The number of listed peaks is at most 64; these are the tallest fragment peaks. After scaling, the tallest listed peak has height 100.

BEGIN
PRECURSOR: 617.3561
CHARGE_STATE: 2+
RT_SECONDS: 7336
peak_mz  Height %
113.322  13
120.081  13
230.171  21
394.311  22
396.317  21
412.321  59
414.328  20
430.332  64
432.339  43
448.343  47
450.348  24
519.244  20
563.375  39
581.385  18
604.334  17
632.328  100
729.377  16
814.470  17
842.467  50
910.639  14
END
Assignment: (tmt)-EC(cam)LPLIIF [95%]
Modifications: a TMT 6/10/11-plex tag on the N-terminus and carbamidomethylation on C2 | Molecular formula: C56[13C]4H97N10[15N]O14S | Matched intensity: 40% | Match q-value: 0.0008 | Protein: Small ribosomal subunit protein eS4 (rps4x, Q642H9) | Location: 40-47 | Taxon: Danio rerio | Neutral mass: 1232.698 Da | Order not shown by the fragments: E1-C2, I6-F8
Annotated peaks: 120.081 is imm(F), 230.171 is whole tag, 519.244 is b2, 604.334 is a3, 632.328 is b3, 729.377 is b4, 814.470 is a5, 842.467 is b5

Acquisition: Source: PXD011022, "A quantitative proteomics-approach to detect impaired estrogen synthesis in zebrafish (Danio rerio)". Organism: Danio rerio. Conditions of this sample: material: liver; time: 21 days exposure. Digest: trypsin. Measured on Q Exactive.